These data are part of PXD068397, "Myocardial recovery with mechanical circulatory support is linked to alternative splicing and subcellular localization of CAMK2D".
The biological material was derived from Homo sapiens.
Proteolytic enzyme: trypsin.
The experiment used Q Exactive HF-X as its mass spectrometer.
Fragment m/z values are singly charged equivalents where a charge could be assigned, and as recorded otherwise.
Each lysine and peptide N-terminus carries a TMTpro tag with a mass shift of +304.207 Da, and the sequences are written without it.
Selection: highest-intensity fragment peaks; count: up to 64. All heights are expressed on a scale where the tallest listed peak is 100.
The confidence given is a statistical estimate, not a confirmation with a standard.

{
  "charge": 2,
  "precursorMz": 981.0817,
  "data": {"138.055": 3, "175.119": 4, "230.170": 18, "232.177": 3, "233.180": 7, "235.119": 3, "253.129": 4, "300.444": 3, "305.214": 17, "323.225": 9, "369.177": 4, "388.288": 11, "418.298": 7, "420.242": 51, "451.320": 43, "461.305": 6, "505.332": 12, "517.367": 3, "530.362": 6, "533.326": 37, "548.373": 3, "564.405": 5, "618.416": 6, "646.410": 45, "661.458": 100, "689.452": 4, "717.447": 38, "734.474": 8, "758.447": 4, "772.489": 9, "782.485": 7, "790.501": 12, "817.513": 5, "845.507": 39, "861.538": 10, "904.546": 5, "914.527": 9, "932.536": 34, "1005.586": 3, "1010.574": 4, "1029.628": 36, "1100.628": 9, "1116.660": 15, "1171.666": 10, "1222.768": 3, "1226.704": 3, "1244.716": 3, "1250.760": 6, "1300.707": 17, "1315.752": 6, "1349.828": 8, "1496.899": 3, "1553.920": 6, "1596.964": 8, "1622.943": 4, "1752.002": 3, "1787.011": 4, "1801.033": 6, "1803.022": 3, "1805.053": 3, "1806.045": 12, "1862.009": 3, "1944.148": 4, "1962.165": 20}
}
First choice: DILAQSPAAEPLK
Confidence: 99%
Modifications: only the fixed ones
Molecular formula: C76[13C]14H151N17[15N]4O26
Error: -0.1 ppm
Intensity explained: 74%
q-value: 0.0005
From protein: Laminin subunit beta-1 (LAMB1, P07942)
Position in protein: 1232-1244
Protein's organism: Homo sapiens
Annotated peaks:
m/z 451.320: y(1)
m/z 564.405: y(2)
m/z 661.458: y(3)
m/z 790.501: y(4)
m/z 861.538: y(5)
m/z 1029.628: y(7)
m/z 1116.660: y(8)
m/z 1244.716: y(9)
m/z 1315.752: y(10)
m/z 420.242: b(1)
m/z 533.326: b(2)
m/z 646.410: b(3)
m/z 717.447: b(4)
m/z 845.507: b(5)
m/z 932.536: b(6)
m/z 1100.628: b(8)
m/z 1171.666: b(9)
m/z 1300.707: b(10)
m/z 772.489: y(4)-H2O
m/z 1226.704: y(9)-H2O
m/z 914.527: b(6)-H2O
m/z 505.332: a(2)
m/z 618.416: a(3)
m/z 689.452: a(4)
m/z 817.513: a(5)
m/z 904.546: a(6)
m/z 369.177: PAAE internal
m/z 305.214: intact tag